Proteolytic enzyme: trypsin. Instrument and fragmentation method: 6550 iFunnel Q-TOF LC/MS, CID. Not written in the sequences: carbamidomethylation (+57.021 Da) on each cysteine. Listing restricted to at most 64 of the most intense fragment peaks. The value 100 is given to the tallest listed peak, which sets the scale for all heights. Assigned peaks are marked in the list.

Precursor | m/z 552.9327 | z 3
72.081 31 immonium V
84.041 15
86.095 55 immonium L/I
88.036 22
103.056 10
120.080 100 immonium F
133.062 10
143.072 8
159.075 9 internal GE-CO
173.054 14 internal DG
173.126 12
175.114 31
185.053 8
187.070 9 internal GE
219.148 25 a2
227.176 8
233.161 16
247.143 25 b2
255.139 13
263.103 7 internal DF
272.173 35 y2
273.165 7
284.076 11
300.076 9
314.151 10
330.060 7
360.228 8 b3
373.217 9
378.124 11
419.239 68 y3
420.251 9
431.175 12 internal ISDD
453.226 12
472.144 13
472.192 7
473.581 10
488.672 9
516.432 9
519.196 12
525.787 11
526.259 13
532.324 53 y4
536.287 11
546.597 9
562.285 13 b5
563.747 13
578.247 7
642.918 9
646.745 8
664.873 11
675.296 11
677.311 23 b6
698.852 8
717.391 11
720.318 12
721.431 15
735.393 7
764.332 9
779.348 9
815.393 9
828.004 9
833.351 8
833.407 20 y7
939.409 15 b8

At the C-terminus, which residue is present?
Arginine (R).

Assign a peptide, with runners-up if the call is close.
VFISDDFDGELFPR
Confidence: high, 99%
Close rivals: none

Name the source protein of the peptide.
Endoplasmin-like protein (L484_026500, W9QZ15, Morus notabilis), residues 419 to 432; number of other genes with the same peptide: 1.

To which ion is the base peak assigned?
m/z 120.080: immonium F, the immonium ion of phenylalanine.